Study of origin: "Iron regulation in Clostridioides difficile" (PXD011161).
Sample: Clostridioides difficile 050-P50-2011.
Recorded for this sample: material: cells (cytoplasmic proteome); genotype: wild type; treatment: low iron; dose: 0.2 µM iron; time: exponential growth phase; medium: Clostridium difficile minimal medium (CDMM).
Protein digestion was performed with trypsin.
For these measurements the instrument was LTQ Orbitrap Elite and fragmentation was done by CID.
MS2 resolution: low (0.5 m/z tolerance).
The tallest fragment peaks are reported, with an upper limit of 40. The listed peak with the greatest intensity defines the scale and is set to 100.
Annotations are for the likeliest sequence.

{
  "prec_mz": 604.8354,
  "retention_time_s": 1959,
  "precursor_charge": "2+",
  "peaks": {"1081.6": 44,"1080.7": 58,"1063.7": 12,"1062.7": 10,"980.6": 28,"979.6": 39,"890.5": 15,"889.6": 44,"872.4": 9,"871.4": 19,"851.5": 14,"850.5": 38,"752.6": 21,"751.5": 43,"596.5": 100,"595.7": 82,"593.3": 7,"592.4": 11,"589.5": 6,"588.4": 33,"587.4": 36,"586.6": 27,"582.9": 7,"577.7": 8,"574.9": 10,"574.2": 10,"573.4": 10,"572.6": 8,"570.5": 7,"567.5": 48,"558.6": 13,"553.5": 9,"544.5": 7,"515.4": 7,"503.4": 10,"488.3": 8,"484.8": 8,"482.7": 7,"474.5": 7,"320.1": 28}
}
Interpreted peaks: 474.5 is y(4)+, 588.4 is y(5)+ +N, 751.5 is y(6)+ +Y, 850.5 is y(7)+ +V, 979.6 is y(8)+ +E, 1080.7 is y(9)+ +T, 570.5 is y(5)-H2O+, 1062.7 is y(9)-H2O+, 1063.7 is y(9)-NH3+, 595.7 is precursor-H2O++, 589.5 is y(5)+ 13C, 752.6 is y(6)+ 13C, 851.5 is y(7)+ 13C, 980.6 is y(8)+ 13C, 1081.6 is y(9)+ 13C
Interpretation: KTEVYNSIVR [0.99]
Mods: none | Chemical formula: C53H89N15O17 | Precursor mass error: +0.1 ppm | Share of listed intensity explained: 49% | Bond coverage: 6 of 9 | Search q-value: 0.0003 | Precursor neutral mass: 1207.656 Da